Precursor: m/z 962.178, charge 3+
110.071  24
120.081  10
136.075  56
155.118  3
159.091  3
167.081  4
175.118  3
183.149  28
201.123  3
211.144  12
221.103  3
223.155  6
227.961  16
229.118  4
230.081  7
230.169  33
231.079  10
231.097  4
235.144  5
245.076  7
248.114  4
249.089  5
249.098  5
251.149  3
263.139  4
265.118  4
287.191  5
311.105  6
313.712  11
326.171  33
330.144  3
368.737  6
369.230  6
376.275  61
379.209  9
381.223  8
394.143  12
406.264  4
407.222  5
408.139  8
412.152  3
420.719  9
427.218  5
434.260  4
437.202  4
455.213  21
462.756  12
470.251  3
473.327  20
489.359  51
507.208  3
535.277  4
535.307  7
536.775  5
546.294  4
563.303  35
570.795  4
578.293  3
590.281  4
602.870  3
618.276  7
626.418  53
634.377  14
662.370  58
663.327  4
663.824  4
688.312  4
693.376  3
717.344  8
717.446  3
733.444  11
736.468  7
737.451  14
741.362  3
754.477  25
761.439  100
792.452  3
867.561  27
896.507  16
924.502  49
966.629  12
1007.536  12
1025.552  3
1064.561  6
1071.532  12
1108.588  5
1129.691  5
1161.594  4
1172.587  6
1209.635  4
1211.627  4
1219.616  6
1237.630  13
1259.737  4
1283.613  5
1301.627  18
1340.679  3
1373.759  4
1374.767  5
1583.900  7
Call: (+229.16)-GFEVVYM(+15.99)TEPIDEYVIQHLK(+229.16) (confidence 99%)
Theoretical neutral mass: 2883.5134 Da | Matched intensity: 83% | Backbone bonds with an ion: 17 of 19 | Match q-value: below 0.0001 | Neutral mass: 2883.512 Da | Order not shown by the fragments: P10-I11, D12-E13
Fragment annotation:
mz,ion
761.439,b5
376.275,y1
662.370,b4
136.075,imm Y
626.418,y3
489.359,y2
924.502,b6
563.303,b3
230.169,intact tag
326.171,internal PID
183.149,internal PI-CO
867.561,y5
754.477,y4
110.071,imm H
455.213,internal EPID
1301.627,b9
896.507,a6
634.377,a4
737.451,y4-NH3
1237.630,b9-CH4SO
1007.536,b7-CH4SO
211.144,internal PI
394.143,internal YM(+15.99)T-H2O
1071.532,b7
966.629,y6
733.444,a5
313.712,y3++
120.081,imm F
231.079,internal M(+15.99)T-H2O
379.209,internal IQH
717.344,internal PIDEYV
408.139,internal DEY
736.468,y4-H2O
618.276,internal PIDEY
245.076,internal DE
1583.900,y11
535.307,a3
311.105,internal YM(+15.99)
369.230,y4-NH3++
223.155,internal HL-CO
1172.587,b8
1374.767,y9 iso1
1129.691,y7
249.089,internal M(+15.99)T
235.144,internal VY-CO
1108.588,b8-CH4SO
1283.613,b9-H2O
287.191,b1
229.118,internal EV
231.097,internal TE
1373.759,y9
406.264,a2
434.260,b2
263.139,internal VY
251.149,internal HL
507.208,internal DEYV
201.123,internal EV-CO
412.152,internal YM(+15.99)T
792.452,y11++

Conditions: In terms of species, the sample is from Drosophila melanogaster. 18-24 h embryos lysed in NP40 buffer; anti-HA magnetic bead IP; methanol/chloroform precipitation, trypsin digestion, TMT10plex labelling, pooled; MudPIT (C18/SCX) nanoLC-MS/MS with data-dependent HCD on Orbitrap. The sample: material: embryos; time: 18-24 h after egg laying; extract: anti-HA immunoprecipitation; mixed conditions: BRWD3-HA IP and Oregon-R control IP, 3 replicates each. The protease used was trypsin. The spectra come from Orbitrap Fusion, and fragmentation was by HCD.